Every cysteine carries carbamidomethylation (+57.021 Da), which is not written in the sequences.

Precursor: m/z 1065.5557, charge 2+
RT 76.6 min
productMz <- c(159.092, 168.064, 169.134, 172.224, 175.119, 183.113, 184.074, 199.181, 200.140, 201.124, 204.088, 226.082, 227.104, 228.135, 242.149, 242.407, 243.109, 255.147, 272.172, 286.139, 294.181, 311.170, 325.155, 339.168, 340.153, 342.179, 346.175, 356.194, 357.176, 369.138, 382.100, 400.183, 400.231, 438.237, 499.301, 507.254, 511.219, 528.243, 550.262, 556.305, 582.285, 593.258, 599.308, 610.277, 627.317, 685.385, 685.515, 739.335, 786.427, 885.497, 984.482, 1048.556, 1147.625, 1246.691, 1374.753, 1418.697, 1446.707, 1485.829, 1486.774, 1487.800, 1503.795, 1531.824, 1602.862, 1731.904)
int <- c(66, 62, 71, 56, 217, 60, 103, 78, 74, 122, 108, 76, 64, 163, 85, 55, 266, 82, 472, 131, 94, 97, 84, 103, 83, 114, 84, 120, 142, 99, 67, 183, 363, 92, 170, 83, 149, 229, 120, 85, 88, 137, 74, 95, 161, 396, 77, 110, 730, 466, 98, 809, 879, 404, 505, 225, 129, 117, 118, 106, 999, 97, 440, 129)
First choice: GDINQVEQVVYVTWVQPR
Posterior probability: 99%
Could also be: none
Calculated monoisotopic mass: 2129.0906 Da | Share of listed intensity explained: 76% | Backbone bonds with an ion: 15 of 17 | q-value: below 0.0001 | Neutral mass: 2129.097 Da | Order not fixed by the main ion series: G1-I3
Peak labels: imm(W) 159.09; y1 175.12; internal VT-18 183.11; internal IN-28 200.14; internal VT 201.12; internal IN 228.14; internal NQ 243.11; y2-17 255.15; y2 272.17; b3 286.14; internal QVE-18 339.17; internal NQV 342.18; internal INQ 356.19; internal QVE 357.18; b4 400.18; y3 400.23; y4 499.30; b5-17 511.22; b5 528.24; b6-17 610.28; b6 627.32; y5 685.39; b7-17 739.34; y6 786.43; y7 885.50; y8 1048.56; y9 1147.63; y10 1246.69; y11 1374.75; y12-17 1486.77; y12 1503.80; y13 1602.86

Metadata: The proteins had been digested by trypsin. The technique used to fragment the peptides was HCD.